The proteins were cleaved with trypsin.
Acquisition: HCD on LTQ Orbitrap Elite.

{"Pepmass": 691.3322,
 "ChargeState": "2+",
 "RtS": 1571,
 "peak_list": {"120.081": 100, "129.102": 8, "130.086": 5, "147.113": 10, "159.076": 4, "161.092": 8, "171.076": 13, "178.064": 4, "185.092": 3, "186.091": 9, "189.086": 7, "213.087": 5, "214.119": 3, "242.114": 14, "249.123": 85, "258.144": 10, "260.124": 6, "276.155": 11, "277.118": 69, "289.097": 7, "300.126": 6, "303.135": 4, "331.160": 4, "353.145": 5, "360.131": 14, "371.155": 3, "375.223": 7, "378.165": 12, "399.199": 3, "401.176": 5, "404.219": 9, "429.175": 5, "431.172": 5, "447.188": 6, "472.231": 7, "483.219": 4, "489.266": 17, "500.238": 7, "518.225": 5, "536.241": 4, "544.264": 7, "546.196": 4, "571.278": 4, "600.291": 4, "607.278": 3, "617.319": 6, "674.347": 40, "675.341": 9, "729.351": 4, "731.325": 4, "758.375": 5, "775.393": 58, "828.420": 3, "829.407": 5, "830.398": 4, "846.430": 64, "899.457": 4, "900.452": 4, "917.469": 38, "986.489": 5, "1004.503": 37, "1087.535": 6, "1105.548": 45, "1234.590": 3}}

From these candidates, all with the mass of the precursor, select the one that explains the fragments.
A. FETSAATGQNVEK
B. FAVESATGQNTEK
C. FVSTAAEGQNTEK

It's A: FETSAATGQNVEK. Matched b and y ions per candidate: 14 for A, 3 for B and 3 for C.

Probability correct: 99%
Interpreted peaks: y1 147.113; y2 276.155; y3 375.223; y4 489.266; y5 617.319; y6 674.347; y7 775.393; y8 846.430; y9 917.469; y10 1004.503; y11 1105.548; y12 1234.590; b2 277.118; b3 378.165; y1-H2O 129.102; y1-NH3 130.086; y2-H2O 258.144; y8-H2O 828.420; y8-NH3 829.407; y9-H2O 899.457; y10-H2O 986.489; y11-H2O 1087.535; b4-H2O 447.188; b5-H2O 518.225; a2 249.123; int. SA 159.076; int. TS-CO 161.092; int. TS-H2O 171.076; int. TS 189.086; int. NV 214.119; int. TSA-H2O 242.114; int. TSA 260.124; int. TSAA 331.160; int. GQNV 399.199; int. TGQN 401.176; imm(F) 120.081; y9-H2O isotope 900.452